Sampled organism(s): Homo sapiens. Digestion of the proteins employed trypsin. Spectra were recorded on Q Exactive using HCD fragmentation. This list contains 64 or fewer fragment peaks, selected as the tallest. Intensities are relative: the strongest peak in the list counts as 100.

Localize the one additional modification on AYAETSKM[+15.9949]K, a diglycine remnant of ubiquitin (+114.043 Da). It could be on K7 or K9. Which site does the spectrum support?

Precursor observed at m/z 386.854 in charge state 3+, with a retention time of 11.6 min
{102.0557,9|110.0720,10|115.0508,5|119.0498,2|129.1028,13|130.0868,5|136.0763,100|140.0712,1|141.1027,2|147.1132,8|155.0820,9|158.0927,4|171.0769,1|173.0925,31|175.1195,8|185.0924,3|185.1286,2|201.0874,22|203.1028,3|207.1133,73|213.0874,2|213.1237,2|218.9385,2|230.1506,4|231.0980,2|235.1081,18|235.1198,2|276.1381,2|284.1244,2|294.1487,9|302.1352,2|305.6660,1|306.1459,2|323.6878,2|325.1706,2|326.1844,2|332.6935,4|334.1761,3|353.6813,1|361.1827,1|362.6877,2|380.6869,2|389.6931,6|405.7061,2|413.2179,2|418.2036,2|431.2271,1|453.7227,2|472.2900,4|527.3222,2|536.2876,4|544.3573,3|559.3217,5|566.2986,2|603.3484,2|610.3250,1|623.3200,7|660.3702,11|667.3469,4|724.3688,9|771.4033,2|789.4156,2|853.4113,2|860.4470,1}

It is on K7, making the peptide AYAETSK[+114.0429]M[+15.9949]K. The ion evidence from y(1) at 147.1132 and y(2) at 294.1487 matches a modified K7 and not a modification on K9.

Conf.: secure
Annotation:
102.0557,imm(E)
129.1028,y(1)-H2O
130.0868,y(1)-NH3
136.0763,imm(Y)
147.1132,y(1)
173.0925,internal AE-CO
201.0874,internal AE
203.1028,internal ET-CO
207.1133,a(2)
213.0874,internal ET-H2O
230.1506,y(2)-CH4SO
231.0980,internal ET
235.1081,b(2)
276.1381,y(2)-H2O
284.1244,internal AET-H2O
294.1487,y(2)
302.1352,internal AET
306.1459,b(3)
353.6813,y(5)-H2O^2
362.6877,y(5)^2
413.2179,internal TSK[+114.0429]-H2O
418.2036,y(6)-H2O^2
431.2271,internal TSK[+114.0429]
453.7227,y(7)-H2O^2
472.2900,y(3)-CH4SO
536.2876,y(3)
559.3217,y(4)-CH4SO
623.3200,y(4)
660.3702,y(5)-CH4SO
724.3688,y(5)
789.4156,y(6)-CH4SO
853.4113,y(6)
860.4470,y(7)-CH4SO